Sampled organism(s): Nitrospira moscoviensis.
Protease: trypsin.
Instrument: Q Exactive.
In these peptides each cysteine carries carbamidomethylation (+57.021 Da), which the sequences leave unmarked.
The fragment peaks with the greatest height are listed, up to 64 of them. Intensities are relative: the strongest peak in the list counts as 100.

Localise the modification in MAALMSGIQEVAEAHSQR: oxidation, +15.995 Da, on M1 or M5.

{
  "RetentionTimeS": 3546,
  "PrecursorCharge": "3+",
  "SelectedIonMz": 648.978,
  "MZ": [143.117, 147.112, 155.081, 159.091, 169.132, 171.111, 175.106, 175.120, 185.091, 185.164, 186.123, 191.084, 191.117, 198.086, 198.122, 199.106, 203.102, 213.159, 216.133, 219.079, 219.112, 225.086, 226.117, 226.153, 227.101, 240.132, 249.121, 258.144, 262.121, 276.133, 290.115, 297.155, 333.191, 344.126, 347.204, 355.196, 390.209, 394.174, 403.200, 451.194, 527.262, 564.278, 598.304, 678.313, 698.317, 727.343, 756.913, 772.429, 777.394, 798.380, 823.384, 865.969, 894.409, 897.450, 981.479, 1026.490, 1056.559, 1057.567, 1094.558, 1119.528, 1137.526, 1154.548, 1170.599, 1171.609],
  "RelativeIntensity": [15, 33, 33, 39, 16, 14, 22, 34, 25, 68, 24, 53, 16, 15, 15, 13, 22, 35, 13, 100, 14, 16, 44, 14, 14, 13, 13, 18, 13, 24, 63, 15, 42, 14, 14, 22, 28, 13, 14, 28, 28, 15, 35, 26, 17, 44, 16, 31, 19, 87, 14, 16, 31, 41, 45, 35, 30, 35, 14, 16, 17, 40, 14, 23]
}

Answer: M1 (M(ox)AALMSGIQEVAEAHSQR). Supporting ion data: b2 at 219.079, b3 at 290.115 and b4 at 403.200. Fit: M1, not M5.

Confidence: almost certain
Peak labels: {"175.120": "y1", "390.209": "y3", "527.262": "y4", "598.304": "y5", "727.343": "y6", "798.380": "y7", "897.450": "y8", "1026.490": "y9", "1154.548": "y10", "219.079": "b2", "290.115": "b3", "403.200": "b4", "1137.526": "y10-NH3", "155.081": "b2-CH4SO", "226.117": "b3-CH4SO", "191.084": "a2", "262.121": "a3", "240.132": "SGI-H2O internal", "258.144": "SGI internal"}